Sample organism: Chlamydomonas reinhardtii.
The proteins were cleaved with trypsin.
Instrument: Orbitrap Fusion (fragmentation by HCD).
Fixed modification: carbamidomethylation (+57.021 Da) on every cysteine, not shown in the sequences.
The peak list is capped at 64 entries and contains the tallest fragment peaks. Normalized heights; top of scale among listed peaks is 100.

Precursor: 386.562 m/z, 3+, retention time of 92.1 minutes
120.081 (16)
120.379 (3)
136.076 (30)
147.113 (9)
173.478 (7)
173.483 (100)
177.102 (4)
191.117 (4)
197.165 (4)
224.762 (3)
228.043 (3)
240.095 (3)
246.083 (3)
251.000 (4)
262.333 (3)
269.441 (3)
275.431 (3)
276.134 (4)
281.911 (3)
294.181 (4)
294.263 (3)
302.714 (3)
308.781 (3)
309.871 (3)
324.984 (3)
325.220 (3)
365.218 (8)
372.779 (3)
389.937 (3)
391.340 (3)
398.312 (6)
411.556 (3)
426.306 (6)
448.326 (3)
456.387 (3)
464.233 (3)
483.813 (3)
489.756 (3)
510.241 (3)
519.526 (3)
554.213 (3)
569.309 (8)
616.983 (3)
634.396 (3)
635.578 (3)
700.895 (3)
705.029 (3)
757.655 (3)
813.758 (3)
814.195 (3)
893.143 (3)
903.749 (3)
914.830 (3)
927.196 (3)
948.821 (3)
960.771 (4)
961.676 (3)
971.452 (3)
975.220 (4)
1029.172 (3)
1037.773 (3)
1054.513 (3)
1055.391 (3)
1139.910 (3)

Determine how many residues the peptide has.
Length: 10 residues.

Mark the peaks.
147.113 -> y1 +K | 294.181 -> y2 +F | 365.218 -> y3 +A | 569.309 -> y5 +GF | 426.306 -> b4 | 398.312 -> a4 | 276.134 -> int. GFA | 120.081 -> Imm-F | 136.076 -> Imm-Y

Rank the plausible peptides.
1. KIAIYGFAFK: 98%